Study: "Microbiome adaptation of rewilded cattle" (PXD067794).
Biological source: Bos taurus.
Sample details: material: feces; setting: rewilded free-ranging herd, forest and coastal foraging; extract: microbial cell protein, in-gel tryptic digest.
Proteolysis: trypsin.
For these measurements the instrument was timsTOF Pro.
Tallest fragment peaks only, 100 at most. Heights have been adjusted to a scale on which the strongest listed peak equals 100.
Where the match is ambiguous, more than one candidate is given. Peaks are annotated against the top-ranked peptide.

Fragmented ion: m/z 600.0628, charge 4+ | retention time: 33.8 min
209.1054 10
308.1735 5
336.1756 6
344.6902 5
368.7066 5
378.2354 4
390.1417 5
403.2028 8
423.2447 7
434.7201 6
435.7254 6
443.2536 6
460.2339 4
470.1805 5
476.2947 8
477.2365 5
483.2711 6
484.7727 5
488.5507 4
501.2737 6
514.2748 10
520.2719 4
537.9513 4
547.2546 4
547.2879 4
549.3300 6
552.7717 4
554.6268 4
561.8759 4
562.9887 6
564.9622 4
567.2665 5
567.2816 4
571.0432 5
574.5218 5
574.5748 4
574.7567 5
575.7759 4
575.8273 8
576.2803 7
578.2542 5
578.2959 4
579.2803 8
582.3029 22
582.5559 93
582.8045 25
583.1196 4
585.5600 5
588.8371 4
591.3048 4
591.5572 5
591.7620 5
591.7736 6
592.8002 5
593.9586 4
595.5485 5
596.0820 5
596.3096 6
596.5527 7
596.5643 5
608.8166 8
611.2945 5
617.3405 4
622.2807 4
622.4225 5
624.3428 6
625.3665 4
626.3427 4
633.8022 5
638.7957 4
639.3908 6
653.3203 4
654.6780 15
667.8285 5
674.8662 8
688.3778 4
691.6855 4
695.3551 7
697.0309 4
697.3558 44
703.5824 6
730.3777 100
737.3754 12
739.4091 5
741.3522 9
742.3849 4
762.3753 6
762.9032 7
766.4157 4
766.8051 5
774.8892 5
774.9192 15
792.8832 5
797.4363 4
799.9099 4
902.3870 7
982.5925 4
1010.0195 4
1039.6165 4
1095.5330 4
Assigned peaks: y(5) 688.3778, y(5)++ 344.6902, y(9)++ 575.7759, y(10)++ +A 611.2945, y(11)++ +L 667.8285, y(17)+++ 697.3558, y(18)+++ +V 730.3777, y(19)++++ +H 582.3029, b(2) +AH 209.1054, b(3) +V 308.1735, b(11)++ 624.3428, y(5)-NH3++ 336.1756, y(9)-NH3++ 567.2665, precursor-H2O++++ 595.5485
Suggested sequence: AHVETLRQQLAPYSDDLRQ(+0.98)R - very low, 30%; or something unlisted - medium, 70%
Precursor neutral mass: 2396.222 Da